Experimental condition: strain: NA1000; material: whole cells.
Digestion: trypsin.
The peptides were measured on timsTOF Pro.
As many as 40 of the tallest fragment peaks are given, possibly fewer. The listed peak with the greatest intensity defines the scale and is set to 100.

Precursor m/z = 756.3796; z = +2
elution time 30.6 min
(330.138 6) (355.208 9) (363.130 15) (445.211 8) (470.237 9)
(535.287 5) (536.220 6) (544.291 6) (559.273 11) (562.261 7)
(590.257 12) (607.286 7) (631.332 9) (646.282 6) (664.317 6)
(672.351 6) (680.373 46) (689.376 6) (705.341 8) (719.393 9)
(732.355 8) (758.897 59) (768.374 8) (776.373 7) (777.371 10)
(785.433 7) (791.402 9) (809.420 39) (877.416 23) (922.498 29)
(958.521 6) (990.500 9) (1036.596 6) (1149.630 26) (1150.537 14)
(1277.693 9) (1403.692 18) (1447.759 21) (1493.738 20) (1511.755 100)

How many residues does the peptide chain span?
A total of 14 residues.

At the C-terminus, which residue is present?
K, lysine.

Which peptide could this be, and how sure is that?
M[+15.9949]SQGGLLEPLDHAK
Conf.: 99%
Next best: n/a

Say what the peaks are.
y3 at 355.208, y4 at 470.237, y6 at 680.373, y7 at 809.420, y8 at 922.498, y11 at 1149.630, y12 at 1277.693, b3 at 363.130, b6 at 590.257, y7-H2O at 791.402, precursor at 1511.755, internal SQGG at 330.138

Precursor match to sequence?
The calculated m/z is 756.3798, so the error is -0.2 ppm.

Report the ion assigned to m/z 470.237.
The signal at m/z 470.237 corresponds to y4, namely the last 4 residues (DHAK), charge 1+.

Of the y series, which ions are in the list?
y3, y4, y6, y7, y8, y11 and y12.

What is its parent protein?
Putrescine-binding periplasmic protein (CCNA_03239, A0A0H3CBV6), residues 110 to 123.